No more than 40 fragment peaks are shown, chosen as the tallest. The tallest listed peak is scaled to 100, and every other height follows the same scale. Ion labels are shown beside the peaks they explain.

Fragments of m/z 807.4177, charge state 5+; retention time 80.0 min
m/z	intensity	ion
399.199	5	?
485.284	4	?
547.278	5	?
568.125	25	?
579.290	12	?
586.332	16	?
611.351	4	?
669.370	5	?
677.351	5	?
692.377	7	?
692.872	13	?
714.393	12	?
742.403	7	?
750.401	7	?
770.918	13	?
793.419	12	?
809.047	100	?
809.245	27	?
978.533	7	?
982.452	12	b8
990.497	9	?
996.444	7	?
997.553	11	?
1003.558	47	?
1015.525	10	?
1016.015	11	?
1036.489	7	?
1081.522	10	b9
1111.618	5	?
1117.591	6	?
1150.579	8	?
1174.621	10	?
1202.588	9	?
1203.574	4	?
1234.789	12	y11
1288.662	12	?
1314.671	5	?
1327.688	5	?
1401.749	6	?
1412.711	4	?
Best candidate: KYYPTAEEVYGPEVETIVQEEDTQPLTEPIIKPVK
Confidence: 0.60
Precursor neutral mass: 4032.052 Da

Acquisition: The sample analysed here came from Mus musculus. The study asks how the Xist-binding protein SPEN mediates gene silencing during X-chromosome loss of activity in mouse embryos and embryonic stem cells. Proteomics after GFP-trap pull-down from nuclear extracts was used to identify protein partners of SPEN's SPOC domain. Experimental condition: material: nuclear extract; extract: GFP-trap immunoprecipitate. Protease used: trypsin. The instrument was Q Exactive HF-X, and the fragmentation method was HCD.